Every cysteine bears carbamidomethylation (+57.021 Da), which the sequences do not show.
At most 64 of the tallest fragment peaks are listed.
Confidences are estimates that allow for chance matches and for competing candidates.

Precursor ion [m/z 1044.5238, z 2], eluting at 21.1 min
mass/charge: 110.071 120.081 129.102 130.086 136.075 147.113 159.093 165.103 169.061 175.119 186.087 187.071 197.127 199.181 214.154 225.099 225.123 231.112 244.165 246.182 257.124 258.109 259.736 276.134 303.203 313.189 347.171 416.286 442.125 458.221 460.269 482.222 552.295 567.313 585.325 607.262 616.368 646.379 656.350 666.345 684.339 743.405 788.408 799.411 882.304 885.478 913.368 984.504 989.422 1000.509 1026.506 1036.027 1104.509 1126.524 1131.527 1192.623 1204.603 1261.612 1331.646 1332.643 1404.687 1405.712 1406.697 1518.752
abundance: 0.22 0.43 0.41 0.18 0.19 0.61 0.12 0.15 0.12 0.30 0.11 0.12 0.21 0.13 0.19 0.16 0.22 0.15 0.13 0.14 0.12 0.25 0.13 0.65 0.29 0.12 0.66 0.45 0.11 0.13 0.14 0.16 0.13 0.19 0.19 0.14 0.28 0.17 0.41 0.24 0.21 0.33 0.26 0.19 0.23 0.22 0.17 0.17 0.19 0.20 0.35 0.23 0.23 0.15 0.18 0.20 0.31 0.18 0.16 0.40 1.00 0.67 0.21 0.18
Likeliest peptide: FQALSHPDLYQGDAELGVK
Posterior probability: 99%
Elemental formula: C94H142N24O30; Explained intensity: 45%; Backbone bonds with an ion: 10 of 18; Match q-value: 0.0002; Species: Vibrio cholerae; Neutral mass: 2087.033 Da; Order not shown by the fragments: F1-Q2, L4-H6, P7-D8, L9-Q11, G12-D13, A14-E15
Fragment ions: 147.113 = y(1), 246.182 = y(2), 303.203 = y(3), 416.286 = y(4), 616.368 = y(6), 788.408 = y(8), 1192.623 = y(11), 1404.687 = y(13), 276.134 = b(2), 347.171 = b(3), 684.339 = b(6), 129.102 = y(1)-H2O, 130.086 = y(1)-NH3, 666.345 = b(6)-H2O, 656.350 = a(6), 1036.027 = prec-NH3++, 313.189 = int QAL, 110.071 = imm. H, 120.081 = imm. F, 136.075 = imm. Y

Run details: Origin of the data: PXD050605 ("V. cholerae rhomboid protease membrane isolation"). Taxonomy: Vibrio cholerae O1 biovar El Tor str. N16961. Recorded for this sample: strain: N16961; material: membrane fraction; fraction: gel band 10. Protease: trypsin. Tandem mass spectra were obtained on Orbitrap Fusion Lumos.